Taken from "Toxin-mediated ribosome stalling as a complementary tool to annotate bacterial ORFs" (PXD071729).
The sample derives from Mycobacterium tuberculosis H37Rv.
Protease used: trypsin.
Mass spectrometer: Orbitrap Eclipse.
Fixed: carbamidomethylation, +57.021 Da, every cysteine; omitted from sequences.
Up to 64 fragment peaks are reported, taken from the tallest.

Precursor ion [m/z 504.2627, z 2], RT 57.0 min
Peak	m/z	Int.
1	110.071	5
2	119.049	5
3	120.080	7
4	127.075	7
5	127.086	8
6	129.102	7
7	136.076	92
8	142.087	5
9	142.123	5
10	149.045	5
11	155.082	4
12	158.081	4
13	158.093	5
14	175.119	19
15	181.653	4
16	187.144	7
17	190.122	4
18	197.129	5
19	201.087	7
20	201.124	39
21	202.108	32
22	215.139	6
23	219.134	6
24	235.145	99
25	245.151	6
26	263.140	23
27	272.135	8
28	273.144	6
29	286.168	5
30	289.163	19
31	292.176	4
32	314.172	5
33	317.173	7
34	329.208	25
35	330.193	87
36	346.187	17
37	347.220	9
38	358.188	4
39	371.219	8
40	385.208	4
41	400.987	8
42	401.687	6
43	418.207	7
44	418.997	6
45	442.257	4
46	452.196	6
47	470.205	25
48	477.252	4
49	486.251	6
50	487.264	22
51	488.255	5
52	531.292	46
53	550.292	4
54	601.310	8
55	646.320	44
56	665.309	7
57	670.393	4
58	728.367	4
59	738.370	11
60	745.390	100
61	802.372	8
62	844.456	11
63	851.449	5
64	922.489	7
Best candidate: YVVDLENR, almost certain, 99%
Mods: none; Elemental formula: C44H70N12O15; Calculated monoisotopic mass: 1006.5084 Da; Matched intensity: 49%; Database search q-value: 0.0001; From protein: Uncharacterized protein Rv2012 (Rv2012, P9WLM3); Observed mass: 1006.511 Da
Marked peaks: {"y1+": 175.12, "y2+": 289.16, "y3+": 418.21, "y4+": 531.29, "y5+": 646.32, "y6+": 745.39, "y7+": 844.46, "b2+": 263.14, "y1-NH3+": 158.09, "y2-NH3+": 272.14, "y6-NH3+": 728.37, "a2+": 235.15, "int. VVD": 314.17, "immonium Y": 136.08}